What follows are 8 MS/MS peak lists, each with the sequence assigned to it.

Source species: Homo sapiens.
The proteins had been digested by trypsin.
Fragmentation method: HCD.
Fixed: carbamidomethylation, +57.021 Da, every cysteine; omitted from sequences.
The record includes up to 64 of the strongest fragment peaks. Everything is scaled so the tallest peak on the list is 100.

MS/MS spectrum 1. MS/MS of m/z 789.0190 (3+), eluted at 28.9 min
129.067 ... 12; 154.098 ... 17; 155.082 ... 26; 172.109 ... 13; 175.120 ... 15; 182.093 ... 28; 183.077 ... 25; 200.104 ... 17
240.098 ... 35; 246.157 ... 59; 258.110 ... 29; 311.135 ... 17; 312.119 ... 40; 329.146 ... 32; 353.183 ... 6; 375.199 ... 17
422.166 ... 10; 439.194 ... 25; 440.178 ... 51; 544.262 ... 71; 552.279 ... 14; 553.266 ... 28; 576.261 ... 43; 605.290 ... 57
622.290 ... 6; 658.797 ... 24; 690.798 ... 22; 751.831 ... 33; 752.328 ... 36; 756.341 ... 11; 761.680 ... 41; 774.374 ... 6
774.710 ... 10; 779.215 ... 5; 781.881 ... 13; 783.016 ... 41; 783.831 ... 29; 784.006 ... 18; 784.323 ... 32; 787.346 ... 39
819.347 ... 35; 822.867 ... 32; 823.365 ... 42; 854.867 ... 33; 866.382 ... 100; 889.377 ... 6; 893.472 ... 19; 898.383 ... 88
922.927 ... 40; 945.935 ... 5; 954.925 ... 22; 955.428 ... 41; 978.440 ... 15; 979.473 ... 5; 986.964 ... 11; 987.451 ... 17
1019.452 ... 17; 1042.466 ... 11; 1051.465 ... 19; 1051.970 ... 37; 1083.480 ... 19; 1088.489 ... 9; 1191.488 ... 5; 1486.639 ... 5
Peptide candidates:
- QAEQLSAAGEGGDAGRM[Oxidation]DTEEAR (99%)
Order not shown by the fragments: Q1-A2, G9-E10, G11-D13, A14-M17, T19-E20
Interpreted peaks:
| m/z | ion |
|---|---|
| 175.120 | y1 |
| 246.157 | y2 |
| 375.199 | y3 |
| 605.290 | y5 |
| 576.261 | y10++ |
| 690.798 | y13++ |
| 783.831 | y15++ |
| 819.347 | y16++ |
| 854.867 | y17++ |
| 898.383 | y18++ |
| 954.925 | y19++ |
| 1083.480 | y21++ |
| 200.104 | b2 |
| 329.146 | b3 |
| 823.365 | b17++ |
| 544.262 | y10-CH4SO++ |
| 658.797 | y13-CH4SO++ |
| 751.831 | y15-CH4SO++ |
| 787.346 | y16-CH4SO++ |
| 822.867 | y17-CH4SO++ |
| 866.382 | y18-CH4SO++ |
| 889.377 | y18-H2O++ |
| 922.927 | y19-CH4SO++ |
| 182.093 | b2-H2O |
| 183.077 | b2-NH3 |
| 311.135 | b3-H2O |
| 312.119 | b3-NH3 |
| 439.194 | b4-H2O |
| 440.178 | b4-NH3 |
| 552.279 | b5-H2O |
| 553.266 | b5-NH3 |
| 172.109 | a2 |
| 783.016 | prec-H2O+++ |
| 129.067 | internal AG |
| 240.098 | internal EQ-H2O |
| 258.110 | internal EQ |
| 752.328 | y15-CH4SO++ M+1 |
| 955.428 | y19++ M+1 |

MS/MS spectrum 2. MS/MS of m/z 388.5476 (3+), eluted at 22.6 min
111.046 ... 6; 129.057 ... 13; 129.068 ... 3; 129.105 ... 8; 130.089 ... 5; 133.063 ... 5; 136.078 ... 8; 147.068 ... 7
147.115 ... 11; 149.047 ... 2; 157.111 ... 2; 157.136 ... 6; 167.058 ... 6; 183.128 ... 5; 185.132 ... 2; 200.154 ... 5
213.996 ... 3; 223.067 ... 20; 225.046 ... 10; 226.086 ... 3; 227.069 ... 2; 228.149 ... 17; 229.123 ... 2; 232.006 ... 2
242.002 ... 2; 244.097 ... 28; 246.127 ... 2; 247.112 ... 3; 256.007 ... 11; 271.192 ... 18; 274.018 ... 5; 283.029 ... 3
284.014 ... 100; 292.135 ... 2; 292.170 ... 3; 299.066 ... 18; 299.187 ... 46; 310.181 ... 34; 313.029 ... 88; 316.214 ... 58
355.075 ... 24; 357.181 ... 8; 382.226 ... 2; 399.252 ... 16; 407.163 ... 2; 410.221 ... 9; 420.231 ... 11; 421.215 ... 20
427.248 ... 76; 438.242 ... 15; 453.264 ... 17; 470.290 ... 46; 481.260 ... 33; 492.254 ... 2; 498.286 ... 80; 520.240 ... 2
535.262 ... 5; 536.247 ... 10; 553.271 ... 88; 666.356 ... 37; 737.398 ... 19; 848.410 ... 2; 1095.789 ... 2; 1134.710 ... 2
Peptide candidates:
- RAAQALDQYK (99%)
Order not shown by the fragments: R1-A2
Interpreted peaks:
| m/z | ion |
|---|---|
| 147.115 | y1 |
| 310.181 | y2 |
| 438.242 | y3 |
| 553.271 | y4 |
| 666.356 | y5 |
| 737.398 | y6 |
| 228.149 | b2 |
| 299.187 | b3 |
| 427.248 | b4 |
| 498.286 | b5 |
| 129.105 | y1-H2O |
| 130.089 | y1-NH3 |
| 292.170 | y2-H2O |
| 420.231 | y3-H2O |
| 421.215 | y3-NH3 |
| 535.262 | y4-H2O |
| 536.247 | y4-NH3 |
| 410.221 | b4-NH3 |
| 481.260 | b5-NH3 |
| 200.154 | a2 |
| 271.192 | a3 |
| 399.252 | a4 |
| 470.290 | a5 |
| 157.136 | internal AL-CO |
| 185.132 | internal AL |
| 229.123 | internal LD |
| 244.097 | internal DQ |
| 292.135 | internal QY |
| 357.181 | internal LDQ |
| 407.163 | internal DQY |
| 136.078 | immonium Y |

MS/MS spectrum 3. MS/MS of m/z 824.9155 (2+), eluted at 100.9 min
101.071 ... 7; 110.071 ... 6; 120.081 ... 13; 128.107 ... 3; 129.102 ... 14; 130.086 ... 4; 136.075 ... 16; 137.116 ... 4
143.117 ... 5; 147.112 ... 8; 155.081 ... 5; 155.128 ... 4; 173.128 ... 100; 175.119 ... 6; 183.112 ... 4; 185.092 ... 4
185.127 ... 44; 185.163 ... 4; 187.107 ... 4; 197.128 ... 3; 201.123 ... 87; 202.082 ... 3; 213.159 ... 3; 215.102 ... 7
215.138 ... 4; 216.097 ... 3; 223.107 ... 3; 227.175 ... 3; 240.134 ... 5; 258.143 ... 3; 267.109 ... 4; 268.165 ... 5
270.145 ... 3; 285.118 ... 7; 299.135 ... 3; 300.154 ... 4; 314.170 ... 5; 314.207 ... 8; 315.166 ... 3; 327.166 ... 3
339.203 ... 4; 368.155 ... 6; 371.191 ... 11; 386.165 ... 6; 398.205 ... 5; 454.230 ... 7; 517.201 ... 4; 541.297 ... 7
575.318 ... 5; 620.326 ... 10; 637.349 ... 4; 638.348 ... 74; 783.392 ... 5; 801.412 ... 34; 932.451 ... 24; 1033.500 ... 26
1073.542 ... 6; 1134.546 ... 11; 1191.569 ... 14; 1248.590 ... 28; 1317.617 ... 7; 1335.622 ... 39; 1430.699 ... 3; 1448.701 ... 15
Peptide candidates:
- LSISGTGTSTFQ[Deamidated]RHR (90%)
Order not shown by the fragments: L1-S2, T6-G7, S9-H14
Interpreted peaks:
| m/z | ion |
|---|---|
| 175.119 | y1 |
| 932.451 | y7 |
| 1033.500 | y8 |
| 1191.569 | y10 |
| 1248.590 | y11 |
| 1335.622 | y12 |
| 1448.701 | y13 |
| 201.123 | b2 |
| 314.207 | b3 |
| 1317.617 | y12-H2O |
| 1430.699 | y13-H2O |
| 183.112 | b2-H2O |
| 541.297 | b6-H2O |
| 173.128 | a2 |
| 258.143 | internal ISG |
| 110.071 | immonium H |
| 120.081 | immonium F |

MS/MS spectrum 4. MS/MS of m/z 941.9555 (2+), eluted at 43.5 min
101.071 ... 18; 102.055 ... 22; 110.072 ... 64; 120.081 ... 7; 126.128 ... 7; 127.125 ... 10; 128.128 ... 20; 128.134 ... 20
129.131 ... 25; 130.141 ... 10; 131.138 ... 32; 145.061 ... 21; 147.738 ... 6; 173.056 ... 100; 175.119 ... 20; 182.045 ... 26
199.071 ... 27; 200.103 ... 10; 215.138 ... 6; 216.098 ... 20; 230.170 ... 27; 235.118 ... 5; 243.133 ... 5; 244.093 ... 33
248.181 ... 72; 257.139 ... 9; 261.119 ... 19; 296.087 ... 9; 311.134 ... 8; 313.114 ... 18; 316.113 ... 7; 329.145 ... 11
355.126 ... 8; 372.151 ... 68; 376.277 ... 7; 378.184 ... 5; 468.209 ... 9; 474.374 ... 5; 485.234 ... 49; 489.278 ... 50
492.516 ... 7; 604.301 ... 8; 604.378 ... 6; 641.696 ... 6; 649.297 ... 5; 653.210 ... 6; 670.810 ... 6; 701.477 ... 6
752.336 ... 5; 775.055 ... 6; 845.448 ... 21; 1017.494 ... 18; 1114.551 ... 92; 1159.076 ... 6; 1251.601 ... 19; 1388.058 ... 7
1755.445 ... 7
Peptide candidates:
- [Carbamyl]-EAQLFHPGDLQDLSNR (99%)
Order not shown by the fragments: G8-D9, L10-Q11, L13-N15
Interpreted peaks:
| m/z | ion |
|---|---|
| 175.119 | y1 |
| 489.278 | y4 |
| 604.301 | y5 |
| 845.448 | y7 |
| 1017.494 | y9 |
| 1114.551 | y10 |
| 1251.601 | y11 |
| 173.056 | b1 |
| 244.093 | b2 |
| 372.151 | b3 |
| 485.234 | b4 |
| 355.126 | b3-NH3 |
| 468.209 | b4-NH3 |
| 752.336 | b6-NH3 |
| 145.061 | a1 |
| 216.098 | a2 |
| 200.103 | internal AQ |
| 235.118 | internal HP |
| 101.071 | immonium Q |
| 102.055 | immonium E |
| 110.072 | immonium H |
| 120.081 | immonium F |

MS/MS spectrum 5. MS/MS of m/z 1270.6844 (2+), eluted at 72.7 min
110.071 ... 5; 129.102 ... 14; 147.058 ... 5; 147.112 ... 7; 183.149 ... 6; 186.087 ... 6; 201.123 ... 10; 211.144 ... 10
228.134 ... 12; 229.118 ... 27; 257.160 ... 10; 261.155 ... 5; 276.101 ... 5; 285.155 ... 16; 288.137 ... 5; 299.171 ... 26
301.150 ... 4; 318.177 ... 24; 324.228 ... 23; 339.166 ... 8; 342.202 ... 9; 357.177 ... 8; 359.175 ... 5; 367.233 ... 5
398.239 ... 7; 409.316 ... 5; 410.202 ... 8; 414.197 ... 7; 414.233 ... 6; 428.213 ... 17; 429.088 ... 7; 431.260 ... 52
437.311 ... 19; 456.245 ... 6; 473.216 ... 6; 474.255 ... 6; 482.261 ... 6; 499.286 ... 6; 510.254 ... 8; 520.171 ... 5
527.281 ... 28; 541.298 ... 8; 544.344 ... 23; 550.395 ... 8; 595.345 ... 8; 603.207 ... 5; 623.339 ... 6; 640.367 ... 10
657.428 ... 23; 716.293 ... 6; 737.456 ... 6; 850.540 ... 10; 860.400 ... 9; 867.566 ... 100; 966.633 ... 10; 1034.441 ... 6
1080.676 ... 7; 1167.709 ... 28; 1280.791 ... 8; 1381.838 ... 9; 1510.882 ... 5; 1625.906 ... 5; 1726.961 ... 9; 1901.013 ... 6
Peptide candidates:
- [Carbamyl]-VELNALMTDETISNVPILILGNK (98%)
Order not shown by the fragments: V1-M7, P16-I17
Interpreted peaks:
| m/z | ion |
|---|---|
| 147.112 | y1 |
| 261.155 | y2 |
| 318.177 | y3 |
| 431.260 | y4 |
| 544.344 | y5 |
| 657.428 | y6 |
| 867.566 | y8 |
| 966.633 | y9 |
| 1080.676 | y10 |
| 1167.709 | y11 |
| 1280.791 | y12 |
| 1381.838 | y13 |
| 1510.882 | y14 |
| 1625.906 | y15 |
| 1726.961 | y16 |
| 129.102 | y1-H2O |
| 301.150 | y3-NH3 |
| 414.233 | y4-NH3 |
| 850.540 | y8-NH3 |
| 183.149 | internal PI-CO |
| 186.087 | internal NA |
| 201.123 | internal IS |
| 211.144 | internal PI |
| 228.134 | internal LN |
| 285.155 | internal LGN |
| 299.171 | internal LNA |
| 324.228 | internal PIL |
| 339.166 | internal ELN-H2O |
| 357.177 | internal ELN |
| 398.239 | internal ILGN |
| 428.213 | internal ELNA |
| 437.311 | internal PILI |
| 550.395 | internal PILIL |

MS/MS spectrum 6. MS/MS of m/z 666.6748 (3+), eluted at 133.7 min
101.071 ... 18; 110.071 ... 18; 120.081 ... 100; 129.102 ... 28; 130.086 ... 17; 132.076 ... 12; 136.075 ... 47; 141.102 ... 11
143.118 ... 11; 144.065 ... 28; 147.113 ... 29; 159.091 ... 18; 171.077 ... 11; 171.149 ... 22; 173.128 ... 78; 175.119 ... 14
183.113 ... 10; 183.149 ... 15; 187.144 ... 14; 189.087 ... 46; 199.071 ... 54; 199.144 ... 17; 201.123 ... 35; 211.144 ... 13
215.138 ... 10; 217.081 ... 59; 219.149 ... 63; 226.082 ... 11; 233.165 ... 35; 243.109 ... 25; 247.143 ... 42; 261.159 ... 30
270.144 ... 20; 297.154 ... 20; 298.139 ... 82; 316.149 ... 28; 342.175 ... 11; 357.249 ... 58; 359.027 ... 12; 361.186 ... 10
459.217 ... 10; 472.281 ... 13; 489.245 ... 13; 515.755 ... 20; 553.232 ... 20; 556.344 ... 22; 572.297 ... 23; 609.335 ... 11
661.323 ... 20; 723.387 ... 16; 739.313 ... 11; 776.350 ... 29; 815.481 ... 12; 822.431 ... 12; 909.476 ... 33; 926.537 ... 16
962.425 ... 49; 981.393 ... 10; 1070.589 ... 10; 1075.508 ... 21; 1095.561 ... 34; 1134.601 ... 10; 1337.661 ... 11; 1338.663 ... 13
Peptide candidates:
- DTVVFVNQWSVNHDPLK (99%)
Order not shown by the fragments: D1-T2, V4-V6, N7-Q8, S10-V11, P15-L16
Interpreted peaks:
| m/z | ion |
|---|---|
| 147.113 | y1 |
| 357.249 | y3 |
| 472.281 | y4 |
| 609.335 | y5 |
| 723.387 | y6 |
| 909.476 | y8 |
| 1095.561 | y9 |
| 1337.661 | y11 |
| 217.081 | b2 |
| 316.149 | b3 |
| 129.102 | y1-H2O |
| 130.086 | y1-NH3 |
| 199.071 | b2-H2O |
| 298.139 | b3-H2O |
| 189.087 | a2 |
| 342.175 | internal VNQ |
| 361.186 | internal FVN |
| 489.245 | internal FVNQ |
| 101.071 | immonium Q |
| 110.071 | immonium H |
| 120.081 | immonium F |
| 159.091 | immonium W |
| 1338.663 | y11 M+1 |

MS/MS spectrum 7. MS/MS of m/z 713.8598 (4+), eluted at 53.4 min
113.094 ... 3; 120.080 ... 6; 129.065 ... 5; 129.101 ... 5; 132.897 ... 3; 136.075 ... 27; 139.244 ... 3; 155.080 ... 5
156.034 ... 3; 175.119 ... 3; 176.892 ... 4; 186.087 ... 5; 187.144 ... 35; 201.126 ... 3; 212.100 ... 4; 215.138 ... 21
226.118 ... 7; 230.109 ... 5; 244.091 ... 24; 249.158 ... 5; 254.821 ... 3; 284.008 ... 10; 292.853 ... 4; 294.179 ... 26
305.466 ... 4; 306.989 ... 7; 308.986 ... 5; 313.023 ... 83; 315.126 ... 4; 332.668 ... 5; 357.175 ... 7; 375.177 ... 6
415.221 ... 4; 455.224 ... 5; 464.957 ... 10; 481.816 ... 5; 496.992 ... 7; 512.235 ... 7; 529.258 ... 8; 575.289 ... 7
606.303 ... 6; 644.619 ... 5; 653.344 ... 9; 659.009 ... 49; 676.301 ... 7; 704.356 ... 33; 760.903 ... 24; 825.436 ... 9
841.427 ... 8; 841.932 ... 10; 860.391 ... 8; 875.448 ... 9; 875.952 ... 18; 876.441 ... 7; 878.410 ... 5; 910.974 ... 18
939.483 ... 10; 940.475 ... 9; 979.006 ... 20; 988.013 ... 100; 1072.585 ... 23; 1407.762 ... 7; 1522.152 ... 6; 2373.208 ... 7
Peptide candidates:
- TLAENYGQPGATQITASVDRLQQDFK at M+1 (90%)
Order not shown by the fragments: T1-L2, A3-E4, Y6-Q8, T12-Q13, T15-D24, F25-K26
Interpreted peaks:
| m/z | ion |
|---|---|
| 294.179 | y2 |
| 704.356 | y12++ |
| 760.903 | y13++ |
| 875.448 | y15++ |
| 910.974 | y16++ |
| 939.483 | y17++ |
| 988.013 | y18++ |
| 659.009 | y18+++ |
| 215.138 | b2 |
| 415.221 | b4 |
| 529.258 | b5 |
| 129.101 | y1-H2O |
| 979.006 | y18-H2O++ |
| 512.235 | b5-NH3 |
| 187.144 | a2 |
| 129.065 | internal GA |
| 155.080 | internal PG |
| 186.087 | internal GQ |
| 226.118 | internal QP |
| 244.091 | internal EN |
| 315.126 | internal AEN |
| 455.224 | internal PGATQ |
| 120.080 | immonium F |
| 136.075 | immonium Y |
| 875.952 | y15++ M+1 |

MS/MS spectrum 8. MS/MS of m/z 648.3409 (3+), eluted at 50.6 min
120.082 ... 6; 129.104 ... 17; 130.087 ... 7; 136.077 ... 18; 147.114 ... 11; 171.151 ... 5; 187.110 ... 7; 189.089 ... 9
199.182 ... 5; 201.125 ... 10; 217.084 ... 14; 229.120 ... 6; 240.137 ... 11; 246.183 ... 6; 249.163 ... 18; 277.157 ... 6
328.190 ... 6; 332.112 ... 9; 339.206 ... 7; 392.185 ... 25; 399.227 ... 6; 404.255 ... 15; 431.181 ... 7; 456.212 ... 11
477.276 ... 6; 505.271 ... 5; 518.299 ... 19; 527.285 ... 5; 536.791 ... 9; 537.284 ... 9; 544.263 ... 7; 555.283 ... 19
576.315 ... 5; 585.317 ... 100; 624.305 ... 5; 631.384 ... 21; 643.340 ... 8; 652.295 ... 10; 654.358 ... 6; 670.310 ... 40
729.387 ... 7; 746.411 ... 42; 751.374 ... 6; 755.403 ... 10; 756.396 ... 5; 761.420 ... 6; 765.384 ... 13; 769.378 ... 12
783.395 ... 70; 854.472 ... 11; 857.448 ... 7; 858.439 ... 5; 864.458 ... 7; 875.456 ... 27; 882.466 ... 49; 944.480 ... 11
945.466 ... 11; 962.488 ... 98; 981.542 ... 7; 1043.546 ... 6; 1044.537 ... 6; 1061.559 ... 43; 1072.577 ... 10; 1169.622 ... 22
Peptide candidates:
- [Gln->pyro-Glu]-QKSEVDIVVSEDLNGTVK (99%)
Order not shown by the fragments: Q1-K2, S3-E4, G15-T16
Interpreted peaks:
| m/z | ion |
|---|---|
| 147.114 | y1 |
| 246.183 | y2 |
| 404.255 | y4 |
| 518.299 | y5 |
| 631.384 | y6 |
| 746.411 | y7 |
| 875.456 | y8 |
| 962.488 | y9 |
| 1061.559 | y10 |
| 240.137 | b2 |
| 456.212 | b4 |
| 555.283 | b5 |
| 670.310 | b6 |
| 783.395 | b7 |
| 882.466 | b8 |
| 981.542 | b9 |
| 129.104 | y1-H2O |
| 130.087 | y1-NH3 |
| 729.387 | y7-NH3 |
| 857.448 | y8-H2O |
| 944.480 | y9-H2O |
| 945.466 | y9-NH3 |
| 1043.546 | y10-H2O |
| 1044.537 | y10-NH3 |
| 652.295 | b6-H2O |
| 765.384 | b7-H2O |
| 864.458 | b8-H2O |
| 527.285 | a5 |
| 755.403 | a7 |
| 854.472 | a8 |
| 187.110 | internal VS |
| 189.089 | internal SE-CO |
| 201.125 | internal TV |
| 217.084 | internal SE |
| 229.120 | internal EV |
| 328.190 | internal VDI |
| 332.112 | internal SED |
| 431.181 | internal SEVD |